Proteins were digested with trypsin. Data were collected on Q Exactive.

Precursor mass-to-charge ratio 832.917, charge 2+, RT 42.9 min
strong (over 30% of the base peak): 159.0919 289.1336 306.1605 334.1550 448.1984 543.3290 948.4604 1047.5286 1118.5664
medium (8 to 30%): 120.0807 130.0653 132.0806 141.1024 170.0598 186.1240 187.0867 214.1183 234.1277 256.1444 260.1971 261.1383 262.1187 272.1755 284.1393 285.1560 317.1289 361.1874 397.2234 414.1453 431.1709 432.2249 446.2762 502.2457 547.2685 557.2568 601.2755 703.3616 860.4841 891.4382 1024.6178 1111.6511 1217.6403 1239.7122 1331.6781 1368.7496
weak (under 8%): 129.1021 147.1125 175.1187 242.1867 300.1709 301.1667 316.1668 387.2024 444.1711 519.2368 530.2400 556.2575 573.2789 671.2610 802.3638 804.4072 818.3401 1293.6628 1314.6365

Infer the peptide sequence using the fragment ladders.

Precursor at m/z 832.917 and 2+, hence neutral mass 1663.819 Da.

Take water plus a proton (19.018) as the start and read the y series from the C-terminus:
y1 147.1125: +128.0947 = K
y2 260.1971: +113.0846 = L/I
y3 446.2762: +186.0791 = W
y4 543.3290: +97.0528 = P
y5 703.3616: +160.0326 = C(+57.02)
y6 804.4072: +101.0456 = T
y7 891.4382: +87.0310 = S
y8 948.4604: +57.0222 = G
y9 1047.5286: +99.0682 = V
y10 1118.5664: +71.0378 = A
y11 1217.6403: +99.0739 = V
y12 1331.6781: +114.0378 = N
MH+ minus the last y ion: 333.15 = a gap consistent with F + W

b ladder as read from the N-terminus, with a proton (1.007) as the base:
b2 334.1550: +333.1477 = a gap consistent with F + W
b3 448.1984: +114.0434 = N
b4 547.2685: +99.0701 = V

The steps fix [333.1477 Da]NVAVGSTC[+57.0215]PWLK, where a mass stands for residues that they leave open. Any L could be I.

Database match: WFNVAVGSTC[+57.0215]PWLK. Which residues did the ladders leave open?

The gap of 333.1477 is WF, calculated 333.148.
Calculated mass 1663.818 Da; observed 1663.819 Da.

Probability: 0.99
Ions assigned: {"imm. F": 120.08, "y1-H2O": 129.10, "y1": 147.11, "imm. W": 159.09, "int. NV-CO": 186.12, "int. NV": 214.12, "y2-H2O": 242.19, "int. PW-CO": 256.14, "y2": 260.20, "int. FN": 262.12, "int. WL-CO": 272.18, "int. PW": 284.14, "int. NVA": 285.16, "int. WL": 300.17, "a2": 306.16, "b2": 334.16, "int. FNV": 361.19, "int. PWL": 397.22, "b3-NH3": 431.17, "int. FNVA": 432.22, "int. C[+57.0215]PW": 444.17, "y3": 446.28, "b3": 448.20, "b4-NH3": 530.24, "y4": 543.33, "b4": 547.27, "int. C[+57.0215]PWL": 557.26, "b5-NH3": 601.28, "y5": 703.36, "y6": 804.41, "y7": 891.44, "y8": 948.46, "y9": 1047.53, "y10": 1118.57, "y11": 1217.64, "y12": 1331.68}